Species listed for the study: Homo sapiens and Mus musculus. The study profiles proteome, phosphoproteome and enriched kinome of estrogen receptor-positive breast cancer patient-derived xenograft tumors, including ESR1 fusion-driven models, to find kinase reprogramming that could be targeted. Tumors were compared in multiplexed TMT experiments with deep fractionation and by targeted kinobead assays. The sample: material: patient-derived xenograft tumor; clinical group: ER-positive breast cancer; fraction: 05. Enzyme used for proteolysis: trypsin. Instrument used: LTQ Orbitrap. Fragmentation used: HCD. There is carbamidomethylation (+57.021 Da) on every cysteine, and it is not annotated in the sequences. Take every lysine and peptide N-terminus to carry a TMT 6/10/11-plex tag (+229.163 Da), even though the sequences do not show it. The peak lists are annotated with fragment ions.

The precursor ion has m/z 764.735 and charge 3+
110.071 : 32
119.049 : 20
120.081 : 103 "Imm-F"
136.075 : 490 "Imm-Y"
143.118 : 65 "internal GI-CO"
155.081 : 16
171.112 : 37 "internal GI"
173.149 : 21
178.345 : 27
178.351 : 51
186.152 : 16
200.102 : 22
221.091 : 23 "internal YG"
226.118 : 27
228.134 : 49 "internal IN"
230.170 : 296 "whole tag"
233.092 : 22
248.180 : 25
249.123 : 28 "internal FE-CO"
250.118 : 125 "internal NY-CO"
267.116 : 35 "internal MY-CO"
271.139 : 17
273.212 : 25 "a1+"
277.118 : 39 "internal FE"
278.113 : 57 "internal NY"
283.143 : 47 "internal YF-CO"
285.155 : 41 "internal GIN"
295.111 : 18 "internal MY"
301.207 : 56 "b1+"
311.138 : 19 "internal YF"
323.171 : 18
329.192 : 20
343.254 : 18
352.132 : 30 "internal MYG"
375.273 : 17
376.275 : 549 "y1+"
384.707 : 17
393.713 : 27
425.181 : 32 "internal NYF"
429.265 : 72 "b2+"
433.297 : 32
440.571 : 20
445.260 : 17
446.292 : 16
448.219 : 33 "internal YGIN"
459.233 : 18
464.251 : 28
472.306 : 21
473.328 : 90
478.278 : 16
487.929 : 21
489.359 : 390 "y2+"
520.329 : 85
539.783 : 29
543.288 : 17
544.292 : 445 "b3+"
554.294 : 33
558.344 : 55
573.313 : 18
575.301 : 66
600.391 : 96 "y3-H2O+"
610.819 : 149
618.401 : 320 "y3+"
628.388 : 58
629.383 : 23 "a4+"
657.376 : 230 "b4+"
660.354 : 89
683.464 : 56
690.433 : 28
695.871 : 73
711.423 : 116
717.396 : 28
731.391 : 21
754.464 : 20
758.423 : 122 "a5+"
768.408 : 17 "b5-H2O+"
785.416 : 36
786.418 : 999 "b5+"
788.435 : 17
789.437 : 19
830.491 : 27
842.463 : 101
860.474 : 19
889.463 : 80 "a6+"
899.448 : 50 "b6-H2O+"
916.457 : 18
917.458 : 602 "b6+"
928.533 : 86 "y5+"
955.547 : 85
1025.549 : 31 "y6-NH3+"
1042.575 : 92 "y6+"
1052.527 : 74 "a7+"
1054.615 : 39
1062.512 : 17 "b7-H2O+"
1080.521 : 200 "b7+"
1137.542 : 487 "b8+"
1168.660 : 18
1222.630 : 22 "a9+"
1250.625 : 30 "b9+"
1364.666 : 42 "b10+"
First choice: AQDLEMYGINYFEIK
How sure: very strong, 99%
Modified residues: only the fixed ones; Backbone bonds with an ion: 13 of 14; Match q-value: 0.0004; Measured neutral mass: 2291.183 Da; Stretches of unproven order: Y11-F12